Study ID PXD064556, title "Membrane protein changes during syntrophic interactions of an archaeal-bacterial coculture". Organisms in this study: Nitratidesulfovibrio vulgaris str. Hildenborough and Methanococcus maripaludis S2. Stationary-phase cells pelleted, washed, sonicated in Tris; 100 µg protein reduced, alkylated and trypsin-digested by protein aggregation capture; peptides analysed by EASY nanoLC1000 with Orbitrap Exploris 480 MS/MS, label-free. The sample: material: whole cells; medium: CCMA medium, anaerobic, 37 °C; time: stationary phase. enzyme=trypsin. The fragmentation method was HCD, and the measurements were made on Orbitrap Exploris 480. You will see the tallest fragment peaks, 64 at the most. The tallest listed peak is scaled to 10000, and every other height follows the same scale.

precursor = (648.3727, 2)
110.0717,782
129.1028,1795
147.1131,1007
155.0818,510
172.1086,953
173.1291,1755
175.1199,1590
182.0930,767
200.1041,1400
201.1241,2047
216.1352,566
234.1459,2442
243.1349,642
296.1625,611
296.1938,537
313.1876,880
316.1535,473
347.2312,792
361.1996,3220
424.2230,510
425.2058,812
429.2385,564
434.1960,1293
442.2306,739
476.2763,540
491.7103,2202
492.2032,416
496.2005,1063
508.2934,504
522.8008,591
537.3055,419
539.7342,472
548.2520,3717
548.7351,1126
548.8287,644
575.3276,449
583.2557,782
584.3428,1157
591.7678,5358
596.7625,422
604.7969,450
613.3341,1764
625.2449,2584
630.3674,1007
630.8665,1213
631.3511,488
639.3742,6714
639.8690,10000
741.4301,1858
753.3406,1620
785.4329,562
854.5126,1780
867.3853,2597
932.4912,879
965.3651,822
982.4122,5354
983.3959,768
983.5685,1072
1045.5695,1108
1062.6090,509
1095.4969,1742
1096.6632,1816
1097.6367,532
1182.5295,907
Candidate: QALEIKHEISK [99%]
Mods: none
Formula: C57H98N16O18
Explained intensity: 53%
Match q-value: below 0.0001
Precursor neutral mass: 1294.731 Da
Peak assignments:
- parent-NH3^2+, 639.87
- parent-H2O^2+, 639.37
- y2, 234.15
- int. IS, 201.12
- y6, 741.43
- y9, 1096.66
- y1-H2O, 129.10
- y7, 854.51
- y5, 613.33
- int. IS-CO, 173.13
- b2, 200.10
- y10^2+, 584.34
- b9-NH3, 1045.57
- y8, 983.57
- y1, 147.11
- a2, 172.11
- b3, 313.19
- b8-NH3, 932.49
- b4-NH3, 425.21
- y3, 347.23
- imm. H, 110.07
- b2-H2O, 182.09
- b4, 442.23
- y9^2+, 548.83
- int. LE, 243.13
- b3-NH3, 296.16
- b9-H2O^2+, 522.80
- y2-H2O, 216.14
- y4, 476.28
- b4-H2O, 424.22
- b9, 1062.61
- int. EIKH, 508.29
- b10^2+, 575.33
- b5-H2O, 537.31